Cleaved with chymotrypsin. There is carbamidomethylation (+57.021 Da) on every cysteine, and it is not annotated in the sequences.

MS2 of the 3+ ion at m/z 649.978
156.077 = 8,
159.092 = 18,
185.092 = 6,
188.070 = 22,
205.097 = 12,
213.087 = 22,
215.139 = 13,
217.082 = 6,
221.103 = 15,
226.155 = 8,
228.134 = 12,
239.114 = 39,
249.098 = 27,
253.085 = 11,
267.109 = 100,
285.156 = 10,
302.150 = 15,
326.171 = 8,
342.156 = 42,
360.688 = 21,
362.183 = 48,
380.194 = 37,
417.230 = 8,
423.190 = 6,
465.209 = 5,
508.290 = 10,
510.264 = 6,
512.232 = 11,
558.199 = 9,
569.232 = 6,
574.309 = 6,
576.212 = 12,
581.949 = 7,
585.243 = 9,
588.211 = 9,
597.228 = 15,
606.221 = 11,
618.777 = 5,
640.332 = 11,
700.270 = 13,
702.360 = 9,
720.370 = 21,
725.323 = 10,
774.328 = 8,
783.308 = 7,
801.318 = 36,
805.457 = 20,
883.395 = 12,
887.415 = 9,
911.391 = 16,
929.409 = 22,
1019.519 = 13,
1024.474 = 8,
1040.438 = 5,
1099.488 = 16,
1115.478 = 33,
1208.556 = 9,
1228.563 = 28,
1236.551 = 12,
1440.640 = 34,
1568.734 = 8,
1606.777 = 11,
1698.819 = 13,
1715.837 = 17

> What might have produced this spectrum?
HEIKPDIGEKTDNEHW
Probability: 99%

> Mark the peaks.
159.092 [imm. W], 185.092 [internal PD-28], 205.097 [y1], 213.087 [internal PD], 217.082 [internal TD], 226.155 [internal KP], 239.114 [a2], 249.098 [b2-18], 267.109 [b2], 326.171 [internal PDI], 342.156 [y2], 360.688 [b6^2], 362.183 [b3-18], 380.194 [b3], 417.230 [b7^2], 465.209 [y7^2], 508.290 [b4], 510.264 [b9^2], 512.232 [internal PDIGE], 574.309 [b10^2], 585.243 [y4], 640.332 [internal PDIGEK], 700.270 [y5], 702.360 [b6-18], 720.370 [b6], 783.308 [y6-18], 801.318 [y6], 929.409 [y7], 1019.519 [b9], 1040.438 [y8-18], 1115.478 [y9], 1228.563 [y10], 1440.640 [y12], 1568.734 [y13], 1606.777 [b14]

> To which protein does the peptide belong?
L-lactate dehydrogenase (ldh-1, Q27888), residues 212 to 227.

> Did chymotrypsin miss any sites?
No missed cleavages.